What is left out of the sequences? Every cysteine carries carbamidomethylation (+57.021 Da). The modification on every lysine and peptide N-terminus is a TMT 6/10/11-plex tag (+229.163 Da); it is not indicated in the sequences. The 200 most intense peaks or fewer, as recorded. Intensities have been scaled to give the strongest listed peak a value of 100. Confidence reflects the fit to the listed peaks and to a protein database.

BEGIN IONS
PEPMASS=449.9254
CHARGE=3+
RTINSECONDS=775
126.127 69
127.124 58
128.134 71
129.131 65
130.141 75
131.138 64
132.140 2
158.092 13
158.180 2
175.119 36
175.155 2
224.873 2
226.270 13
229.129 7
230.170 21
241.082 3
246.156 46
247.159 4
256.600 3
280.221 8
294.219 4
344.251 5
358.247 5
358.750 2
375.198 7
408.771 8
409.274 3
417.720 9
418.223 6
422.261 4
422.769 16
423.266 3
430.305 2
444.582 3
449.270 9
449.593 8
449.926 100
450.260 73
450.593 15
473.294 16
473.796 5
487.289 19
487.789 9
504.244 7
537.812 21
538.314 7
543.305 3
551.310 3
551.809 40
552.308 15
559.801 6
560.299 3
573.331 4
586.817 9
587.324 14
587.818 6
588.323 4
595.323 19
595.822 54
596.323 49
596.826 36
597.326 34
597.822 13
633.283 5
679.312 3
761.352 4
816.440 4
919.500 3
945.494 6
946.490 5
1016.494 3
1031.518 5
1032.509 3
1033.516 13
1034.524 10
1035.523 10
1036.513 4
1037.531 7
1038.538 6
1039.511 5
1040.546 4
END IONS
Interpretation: KQEEEAR
Probability: 99%
Modifications: only the fixed ones
Molecular formula: C51[13C]8H100N14[15N]2O19
Calculated mass: 1346.7560 Da
Matched intensity: 64%
Bond coverage: 6 of 6
Measured neutral mass: 1346.754 Da
Residues the ladder does not order: none
Identified fragments:
prec^3+	449.926
tag reporter	130.141
prec^3+ iso1	450.260
tag reporter	128.134
tag reporter	126.127
tag reporter	129.131
tag reporter	131.138
tag reporter	127.124
y2	246.156
b5^2+	551.809
y1	175.119
whole tag	230.170
b4^2+	487.289
b3^2+	422.769
prec^3+ iso2	450.593
b5^2+ iso1	552.308
b6^2+	587.324
y1-17	158.092
b4^2+ iso1	487.789
y3	375.198
y4	504.244
y2-17	229.129
b2^2+	358.247
y5	633.283
y2 iso1	247.159
b1^2+	294.219
tag reporter iso1	132.140
b2^2+ iso1	358.750

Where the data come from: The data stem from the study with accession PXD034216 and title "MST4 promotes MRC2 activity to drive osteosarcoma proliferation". The sample originates from Homo sapiens. Experimental condition: strain: SaOS-2; material: osteosarcoma cells; tmt mix: MST4 overexpression and empty vector control, three replicates each. Digestion: trypsin. Precursors were fragmented using HCD; instrument: Orbitrap Fusion.